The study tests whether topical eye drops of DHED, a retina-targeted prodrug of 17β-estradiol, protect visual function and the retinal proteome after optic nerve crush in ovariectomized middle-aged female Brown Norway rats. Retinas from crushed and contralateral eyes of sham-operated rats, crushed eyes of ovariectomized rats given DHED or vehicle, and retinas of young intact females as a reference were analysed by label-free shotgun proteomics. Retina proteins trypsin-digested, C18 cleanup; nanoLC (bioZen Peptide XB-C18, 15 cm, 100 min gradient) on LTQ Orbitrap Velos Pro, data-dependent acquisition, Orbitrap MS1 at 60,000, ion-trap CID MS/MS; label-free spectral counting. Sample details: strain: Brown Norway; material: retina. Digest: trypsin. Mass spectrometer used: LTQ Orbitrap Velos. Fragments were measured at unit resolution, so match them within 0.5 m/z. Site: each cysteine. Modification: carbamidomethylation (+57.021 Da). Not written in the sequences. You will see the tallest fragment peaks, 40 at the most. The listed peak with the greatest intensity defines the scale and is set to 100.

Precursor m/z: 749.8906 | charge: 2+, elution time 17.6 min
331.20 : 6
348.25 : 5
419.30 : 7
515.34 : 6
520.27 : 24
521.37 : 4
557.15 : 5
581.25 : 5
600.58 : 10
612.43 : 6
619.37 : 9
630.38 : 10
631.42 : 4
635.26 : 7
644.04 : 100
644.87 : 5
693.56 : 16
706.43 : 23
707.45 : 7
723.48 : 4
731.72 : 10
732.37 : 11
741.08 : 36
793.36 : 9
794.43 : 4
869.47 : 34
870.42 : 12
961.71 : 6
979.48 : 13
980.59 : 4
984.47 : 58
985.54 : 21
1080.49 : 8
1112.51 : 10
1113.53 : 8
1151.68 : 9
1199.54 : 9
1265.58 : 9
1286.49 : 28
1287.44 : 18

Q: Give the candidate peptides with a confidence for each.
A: IVSSKDYSVTANSK 99%

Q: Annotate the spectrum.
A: {"y12++": 644.04, "y9": 984.47, "precursor-H2O++": 741.08, "y8": 869.47, "y12": 1286.49, "y5": 520.27, "y7": 706.43, "y9 isotope": 985.54, "y12 isotope": 1287.44, "y13++": 693.56, "b9": 979.48, "y8 isotope": 870.42, "b6": 630.38, "y11++": 600.58, "y10": 1112.51, "b7": 793.36, "y6": 619.37, "b11": 1151.68, "y11": 1199.54, "b12": 1265.58, "y10 isotope": 1113.53, "b10": 1080.49, "y4": 419.30, "y7 isotope": 707.45, "b6-H2O": 612.43, "b5": 515.34, "y3-NH3": 331.20, "y3": 348.25, "y5 isotope": 521.37, "b7 isotope": 794.43, "b6 isotope": 631.42, "b9 isotope": 980.59}

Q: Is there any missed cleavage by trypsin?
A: 1, on the C-terminal side of K5.

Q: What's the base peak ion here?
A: That's y12++ at m/z 644.04, in other words the last 12 residues (SSKDYSVTANSK), charge 2+.

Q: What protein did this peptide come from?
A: L-lactate dehydrogenase A chain (Ldha, P04642), residues 77 to 90 (shared; other genes: 4).

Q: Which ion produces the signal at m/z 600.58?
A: The peak at m/z 600.58 is y11++: the last 11 residues (SKDYSVTANSK), charge 2+.